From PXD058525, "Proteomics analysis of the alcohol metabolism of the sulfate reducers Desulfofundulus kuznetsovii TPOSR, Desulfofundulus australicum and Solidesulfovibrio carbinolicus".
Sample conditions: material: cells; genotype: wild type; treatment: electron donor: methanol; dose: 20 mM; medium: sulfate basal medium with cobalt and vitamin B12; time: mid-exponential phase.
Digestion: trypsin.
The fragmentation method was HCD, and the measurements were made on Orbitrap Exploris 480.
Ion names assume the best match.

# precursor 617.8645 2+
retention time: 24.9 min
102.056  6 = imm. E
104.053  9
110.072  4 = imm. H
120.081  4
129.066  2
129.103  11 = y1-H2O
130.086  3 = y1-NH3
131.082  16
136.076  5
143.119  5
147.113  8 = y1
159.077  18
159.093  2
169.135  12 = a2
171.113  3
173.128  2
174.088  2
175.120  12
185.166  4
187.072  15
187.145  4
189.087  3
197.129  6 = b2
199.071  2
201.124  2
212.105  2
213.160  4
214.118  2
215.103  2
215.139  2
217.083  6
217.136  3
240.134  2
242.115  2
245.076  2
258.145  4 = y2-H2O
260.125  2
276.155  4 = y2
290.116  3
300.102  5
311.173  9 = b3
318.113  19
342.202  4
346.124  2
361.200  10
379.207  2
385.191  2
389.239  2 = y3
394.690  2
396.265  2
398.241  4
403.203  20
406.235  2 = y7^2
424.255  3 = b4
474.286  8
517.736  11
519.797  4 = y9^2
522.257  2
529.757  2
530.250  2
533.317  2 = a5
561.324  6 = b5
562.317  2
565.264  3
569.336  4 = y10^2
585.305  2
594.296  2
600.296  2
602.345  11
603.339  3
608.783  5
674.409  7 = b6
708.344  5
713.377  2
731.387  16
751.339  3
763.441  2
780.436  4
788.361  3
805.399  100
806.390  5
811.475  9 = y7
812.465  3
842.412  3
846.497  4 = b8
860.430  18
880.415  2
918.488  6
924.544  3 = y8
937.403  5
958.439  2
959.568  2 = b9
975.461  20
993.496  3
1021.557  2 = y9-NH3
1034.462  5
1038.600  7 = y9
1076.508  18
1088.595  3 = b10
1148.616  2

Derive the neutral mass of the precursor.
Computed: 1233.714 Da. Method: (m/z − 1.00728) × 2.

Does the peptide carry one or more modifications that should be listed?
Modifications to report: none.

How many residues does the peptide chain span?
11 residues long.

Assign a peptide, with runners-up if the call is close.
PVNLHLTALEK
Conf.: 0.99

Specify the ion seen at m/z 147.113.
m/z 147.113 is labelled y1, which refers to the last residue (K), charge 1+.